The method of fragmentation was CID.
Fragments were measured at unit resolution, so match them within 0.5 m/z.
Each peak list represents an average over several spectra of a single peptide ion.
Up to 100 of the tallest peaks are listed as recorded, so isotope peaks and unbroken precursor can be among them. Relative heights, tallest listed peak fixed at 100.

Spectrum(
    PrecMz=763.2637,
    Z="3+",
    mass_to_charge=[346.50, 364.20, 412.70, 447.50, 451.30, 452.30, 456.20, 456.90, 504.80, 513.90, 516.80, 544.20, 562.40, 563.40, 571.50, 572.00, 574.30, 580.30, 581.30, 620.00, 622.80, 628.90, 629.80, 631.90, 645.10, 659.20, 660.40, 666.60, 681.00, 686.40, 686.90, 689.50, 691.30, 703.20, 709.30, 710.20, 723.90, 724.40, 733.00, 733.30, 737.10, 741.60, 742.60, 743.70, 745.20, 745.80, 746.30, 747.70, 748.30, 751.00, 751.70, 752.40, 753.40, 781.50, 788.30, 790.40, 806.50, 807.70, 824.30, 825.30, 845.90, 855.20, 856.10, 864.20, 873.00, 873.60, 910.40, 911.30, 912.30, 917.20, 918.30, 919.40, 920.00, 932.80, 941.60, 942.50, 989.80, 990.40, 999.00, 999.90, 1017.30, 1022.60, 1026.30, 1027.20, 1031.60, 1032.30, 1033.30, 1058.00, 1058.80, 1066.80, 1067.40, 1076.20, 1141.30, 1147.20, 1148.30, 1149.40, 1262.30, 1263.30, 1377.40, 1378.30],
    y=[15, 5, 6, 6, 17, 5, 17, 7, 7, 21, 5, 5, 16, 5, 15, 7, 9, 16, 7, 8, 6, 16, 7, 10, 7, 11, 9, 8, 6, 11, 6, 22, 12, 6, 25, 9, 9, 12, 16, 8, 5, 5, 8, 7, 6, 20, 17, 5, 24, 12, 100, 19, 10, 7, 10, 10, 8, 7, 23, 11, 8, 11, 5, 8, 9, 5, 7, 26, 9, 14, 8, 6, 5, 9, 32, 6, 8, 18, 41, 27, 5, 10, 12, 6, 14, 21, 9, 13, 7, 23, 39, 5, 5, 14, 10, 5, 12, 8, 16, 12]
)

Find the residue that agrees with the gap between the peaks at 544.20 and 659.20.
Observed difference: 115.00. Matching residue: aspartate (D). Residue mass: 115.03.

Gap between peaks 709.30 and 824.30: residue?
Peak-to-peak difference 115.00; matches aspartate (D), residue mass 115.03.

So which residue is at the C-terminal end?
H (histidine).

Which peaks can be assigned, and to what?
999.00 y17++, 941.60 y16++, 911.30 y8+, 709.30 y6+, 824.30 y7+, 1066.80 b18++, 689.50 b11++, 513.90 y9++, 1032.30 b8+, 456.20 y8++, 451.30 y4+, 1377.40 b11+, 580.30 y5+, 733.00 b12++, 628.90 y11++, 571.50 y10++, 1031.60 b17++, 1058.00 b18-H2O++, 1262.30 b10+, 1026.30 y9+, 691.30 y6-H2O+, 1378.30 b11+ isotope, 751.00 y13++, 686.40 y12++, 659.20 b5+, 825.30 y7+ isotope, 788.30 b6+, 631.90 b10++, 790.40 b13++, 723.90 b12-H2O++, 710.20 y6+ isotope, 873.00 y15++, 1033.30 b8+ isotope, 912.30 y8+ isotope, 574.30 b9++, 1263.30 b10+ isotope, 989.80 y17-H2O++, 581.30 y5+ isotope, 412.70 y7++, 1027.20 y9+ isotope, 544.20 b4+, 1141.30 y10+, 364.20 y3+, 452.30 y4+ isotope, 516.80 b8++

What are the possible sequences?
YQDHDEEDDDDSDEESHAH
Conf.: 99%

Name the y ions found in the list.
y3, y4, y5, y6, y7, y8, y9, y10, y11, y12, y13, y15, y16 and y17.

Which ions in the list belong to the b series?
b4, b5, b6, b8, b9, b10, b11, b12, b13, b17 and b18.

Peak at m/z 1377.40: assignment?
m/z 1377.40 is labelled b11+, which refers to the first 11 residues (YQDHDEEDDDD), charge 1+.